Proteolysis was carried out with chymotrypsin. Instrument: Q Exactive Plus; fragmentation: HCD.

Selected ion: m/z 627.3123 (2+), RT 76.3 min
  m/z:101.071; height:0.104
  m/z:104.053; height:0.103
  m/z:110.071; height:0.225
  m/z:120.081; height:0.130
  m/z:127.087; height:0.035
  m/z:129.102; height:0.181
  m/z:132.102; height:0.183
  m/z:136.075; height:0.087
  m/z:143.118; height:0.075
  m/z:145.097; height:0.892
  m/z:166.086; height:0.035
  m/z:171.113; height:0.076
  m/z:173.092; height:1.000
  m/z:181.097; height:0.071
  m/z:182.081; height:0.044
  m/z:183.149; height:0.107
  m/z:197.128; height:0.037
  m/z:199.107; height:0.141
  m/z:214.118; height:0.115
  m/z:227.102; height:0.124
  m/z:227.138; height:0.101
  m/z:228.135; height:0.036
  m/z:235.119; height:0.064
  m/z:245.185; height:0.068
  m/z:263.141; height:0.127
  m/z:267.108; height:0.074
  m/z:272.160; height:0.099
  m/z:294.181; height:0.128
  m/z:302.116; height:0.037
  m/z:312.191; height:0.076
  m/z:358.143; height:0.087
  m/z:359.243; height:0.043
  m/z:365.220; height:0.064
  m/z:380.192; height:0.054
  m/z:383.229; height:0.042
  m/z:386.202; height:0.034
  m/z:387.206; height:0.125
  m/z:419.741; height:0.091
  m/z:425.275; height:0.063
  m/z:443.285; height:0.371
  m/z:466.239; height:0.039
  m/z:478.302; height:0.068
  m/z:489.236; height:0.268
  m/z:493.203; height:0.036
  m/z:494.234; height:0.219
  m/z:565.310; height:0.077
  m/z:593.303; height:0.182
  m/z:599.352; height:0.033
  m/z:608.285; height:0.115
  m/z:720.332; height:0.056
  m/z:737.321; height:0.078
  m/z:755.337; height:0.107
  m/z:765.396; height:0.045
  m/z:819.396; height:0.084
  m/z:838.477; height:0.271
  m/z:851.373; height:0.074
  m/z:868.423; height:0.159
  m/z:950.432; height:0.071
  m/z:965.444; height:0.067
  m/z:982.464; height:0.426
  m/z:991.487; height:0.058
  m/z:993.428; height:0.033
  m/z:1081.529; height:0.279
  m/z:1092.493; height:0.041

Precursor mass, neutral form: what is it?
First m/z − 1.00728, then × 2: 1252.610 Da.

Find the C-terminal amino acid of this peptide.
Leucine or isoleucine, i.e. L/I.

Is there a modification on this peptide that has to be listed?
None to report.

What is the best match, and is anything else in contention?
TAVNLEHPEML, probability 99%

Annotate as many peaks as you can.
y1 at 132.102, y2 at 263.141, y4 at 489.236, y6 at 755.337, y7 at 868.423, y8 at 982.464, y9 at 1081.529, b2 at 173.092, b3 at 272.160, b4 at 386.202, b9 at 991.487, y5-H2O at 608.285, y6-H2O at 737.321, y8-NH3 at 965.444, a2 at 145.097, int(AV-CO) at 143.118, int(AV) at 171.113, int(PE-CO) at 199.107, int(VN) at 214.118, int(PE) at 227.102, int(NL) at 228.135, int(HP) at 235.119, int(EH) at 267.108, int(PEM) at 358.143, int(LEH) at 380.192, int(EHPE) at 493.203, int(NLEH) at 494.234, immonium M at 104.053, immonium H at 110.071

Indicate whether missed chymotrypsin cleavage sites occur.
1 skipped, after L5.

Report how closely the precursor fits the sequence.
Against the calculated m/z of 627.3134, the error is -1.7 ppm.

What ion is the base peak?
It is b2 at m/z 173.092: the first 2 residues (TA), charge 1+.

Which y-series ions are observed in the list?
y1, y2, y4, y6, y7, y8 and y9.